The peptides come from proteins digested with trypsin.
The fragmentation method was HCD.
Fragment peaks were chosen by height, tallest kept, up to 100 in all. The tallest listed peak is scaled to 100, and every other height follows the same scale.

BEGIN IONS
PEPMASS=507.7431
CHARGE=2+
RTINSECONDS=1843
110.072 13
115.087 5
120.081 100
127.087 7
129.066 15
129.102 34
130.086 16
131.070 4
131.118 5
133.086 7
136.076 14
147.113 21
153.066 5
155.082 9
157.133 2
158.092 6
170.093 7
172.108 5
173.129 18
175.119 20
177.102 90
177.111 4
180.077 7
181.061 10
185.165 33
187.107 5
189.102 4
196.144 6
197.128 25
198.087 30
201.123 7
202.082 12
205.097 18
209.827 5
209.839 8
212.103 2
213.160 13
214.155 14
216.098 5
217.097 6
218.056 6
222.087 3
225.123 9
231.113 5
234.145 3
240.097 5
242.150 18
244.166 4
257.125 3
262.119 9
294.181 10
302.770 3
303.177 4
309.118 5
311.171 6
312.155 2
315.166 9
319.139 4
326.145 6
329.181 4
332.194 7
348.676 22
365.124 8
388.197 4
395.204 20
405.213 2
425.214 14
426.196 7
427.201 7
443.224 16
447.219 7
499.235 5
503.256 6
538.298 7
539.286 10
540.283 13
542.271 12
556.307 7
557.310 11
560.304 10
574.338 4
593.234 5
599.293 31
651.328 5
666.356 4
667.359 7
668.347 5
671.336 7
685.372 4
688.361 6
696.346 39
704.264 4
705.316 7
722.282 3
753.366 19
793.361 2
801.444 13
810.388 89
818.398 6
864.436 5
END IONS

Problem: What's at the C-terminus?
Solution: R (arginine).

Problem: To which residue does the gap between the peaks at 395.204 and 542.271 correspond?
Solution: The observed gap, 147.067, agrees with the residue mass of phenylalanine (F), 147.068.

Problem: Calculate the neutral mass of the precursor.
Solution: 1013.472 Da, calculated as (m/z − 1.00728) × 2.

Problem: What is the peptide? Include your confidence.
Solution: GFGGPGFGYR, 99%

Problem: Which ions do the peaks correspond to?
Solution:
120.081,immonium F
177.102,a2
810.388,y8
696.346,y6
599.293,y5
348.676,y6++
175.119,y1
395.204,y3
753.366,y7
205.097,b2
136.076,immonium Y
542.271,y4
262.119,b3
155.082,int. GP
127.087,int. GP-CO
158.092,y1-NH3
499.235,p-NH3++
319.139,b4
212.103,int. GGP
793.361,y8-NH3

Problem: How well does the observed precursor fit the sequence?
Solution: By calculation the m/z is 507.7432, which means an error of -0.3 ppm.

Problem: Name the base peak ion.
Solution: m/z 120.081 is immonium F: the immonium ion of phenylalanine.